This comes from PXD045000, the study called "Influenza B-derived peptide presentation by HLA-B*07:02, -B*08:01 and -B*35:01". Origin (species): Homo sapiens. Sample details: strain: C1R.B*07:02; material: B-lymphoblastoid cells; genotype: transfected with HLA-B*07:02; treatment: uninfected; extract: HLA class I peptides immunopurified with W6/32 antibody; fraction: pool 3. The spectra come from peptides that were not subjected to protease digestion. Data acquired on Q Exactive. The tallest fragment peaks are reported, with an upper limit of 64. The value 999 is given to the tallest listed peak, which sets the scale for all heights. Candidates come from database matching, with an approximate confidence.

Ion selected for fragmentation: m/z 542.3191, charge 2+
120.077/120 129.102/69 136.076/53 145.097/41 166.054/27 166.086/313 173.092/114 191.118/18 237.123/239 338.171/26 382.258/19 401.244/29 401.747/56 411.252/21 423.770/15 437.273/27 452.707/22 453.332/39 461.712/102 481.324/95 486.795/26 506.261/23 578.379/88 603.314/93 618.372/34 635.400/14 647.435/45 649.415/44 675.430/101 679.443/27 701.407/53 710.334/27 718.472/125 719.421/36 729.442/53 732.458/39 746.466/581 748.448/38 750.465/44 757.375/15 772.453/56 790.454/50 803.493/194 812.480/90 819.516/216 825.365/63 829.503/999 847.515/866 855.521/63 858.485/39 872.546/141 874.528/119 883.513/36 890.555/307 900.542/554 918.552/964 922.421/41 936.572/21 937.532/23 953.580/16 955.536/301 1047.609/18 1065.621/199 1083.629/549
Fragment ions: 166.086 y1 +F | 237.123 y2 +A | 338.171 y3 +T | 506.261 y5 +PA | 603.314 y6 +P | 858.485 y8 +RV | 955.536 y9 +P | 382.258 b3 +KPR | 481.324 b4 +V | 578.379 b5 +P | 675.430 b6 +P | 746.466 b7 +A | 847.515 b8 +T | 918.552 b9 +A | 937.532 y9-H2O | 729.442 b7-NH3 | 829.503 b8-H2O | 900.542 b9-H2O | 453.332 a4 | 647.435 a6 | 718.472 a7 | 819.516 a8 | 890.555 a9 | 1083.629 p | 145.097 internal AT-CO | 173.092 internal AT | 618.372 internal PRVPPA
Ranked matches:
#1 KPRVPPATAF | 0.99
Modified residues: none; Molecular formula: C51H82N14O12; Theoretical neutral mass: 1082.6237 Da; Precursor mass error: -0.0 ppm; Share of listed intensity explained: 77%; Bond coverage: 9 of 9; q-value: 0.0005; Organism: Homo sapiens; Precursor neutral mass: 1082.624 Da; Residues whose order the peaks leave open: none